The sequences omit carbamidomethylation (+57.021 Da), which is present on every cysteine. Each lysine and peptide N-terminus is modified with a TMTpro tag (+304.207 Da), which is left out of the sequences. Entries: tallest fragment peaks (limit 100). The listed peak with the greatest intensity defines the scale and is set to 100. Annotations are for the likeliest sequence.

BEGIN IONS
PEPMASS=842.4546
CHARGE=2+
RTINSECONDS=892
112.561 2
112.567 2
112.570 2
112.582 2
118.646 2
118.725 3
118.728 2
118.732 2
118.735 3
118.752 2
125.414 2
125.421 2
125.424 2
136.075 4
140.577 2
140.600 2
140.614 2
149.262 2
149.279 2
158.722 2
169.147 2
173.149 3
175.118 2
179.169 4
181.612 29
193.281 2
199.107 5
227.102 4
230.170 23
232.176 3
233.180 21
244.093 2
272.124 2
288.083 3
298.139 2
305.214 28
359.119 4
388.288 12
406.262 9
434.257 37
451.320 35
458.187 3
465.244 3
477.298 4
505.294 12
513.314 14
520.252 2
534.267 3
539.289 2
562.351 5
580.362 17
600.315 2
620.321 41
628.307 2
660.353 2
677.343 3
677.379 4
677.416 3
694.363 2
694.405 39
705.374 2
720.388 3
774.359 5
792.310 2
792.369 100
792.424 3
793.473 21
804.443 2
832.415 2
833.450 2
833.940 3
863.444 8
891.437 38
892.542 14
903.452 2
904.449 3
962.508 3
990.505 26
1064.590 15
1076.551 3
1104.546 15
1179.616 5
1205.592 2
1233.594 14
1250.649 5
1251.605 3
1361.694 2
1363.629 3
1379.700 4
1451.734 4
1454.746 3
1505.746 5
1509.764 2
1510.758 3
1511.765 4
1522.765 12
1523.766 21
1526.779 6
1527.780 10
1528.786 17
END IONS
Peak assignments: y1 +K 451.320, y2 +E 580.362, y3 +N 694.405, y4 +V 793.473, y5 +V 892.542, y7 +GD 1064.590, y8 +D 1179.616, y9 +A 1250.649, b1 +E 434.257, b2 +A 505.294, b3 +D 620.321, b4 +G 677.343, b5 +D 792.369, b6 +V 891.437, b7 +V 990.505, b8 +N 1104.546, b9 +E 1233.594, y2-H2O 562.351, y3-NH3 677.379, b5-H2O 774.359, a1 406.262, a2 477.298, a6 863.444, a7 962.508, a8 1076.551, a9 1205.592, parent-H2O²⁺ 833.450, parent-NH3²⁺ 833.940, internal NE 244.093, internal GDV 272.124, internal DGD 288.083, internal ADGD 359.119, intact tag 305.214
Match: EADGDVVNEK
Estimated confidence: 99%
Molecular formula: C59[13C]14H120N14[15N]4O26 | Organism: Homo sapiens | Observed mass: 1682.895 Da | Order taken from the database: none

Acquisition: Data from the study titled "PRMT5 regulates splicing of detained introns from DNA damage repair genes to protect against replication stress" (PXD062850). Source organism: Homo sapiens. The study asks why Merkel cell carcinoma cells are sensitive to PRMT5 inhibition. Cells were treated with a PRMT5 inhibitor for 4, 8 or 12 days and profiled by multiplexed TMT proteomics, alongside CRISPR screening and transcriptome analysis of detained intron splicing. Urea lysis, reduction and alkylation, chloroform-methanol precipitation, LysC/trypsin digestion, TMT labelling, basic pH reversed-phase fractionation (96 concatenated to 24, 12 analysed), LC-MS/MS on Orbitrap Eclipse. Sample details: material: Merkel cell carcinoma cells. Digest: trypsin. Instrument: Orbitrap Eclipse, HCD.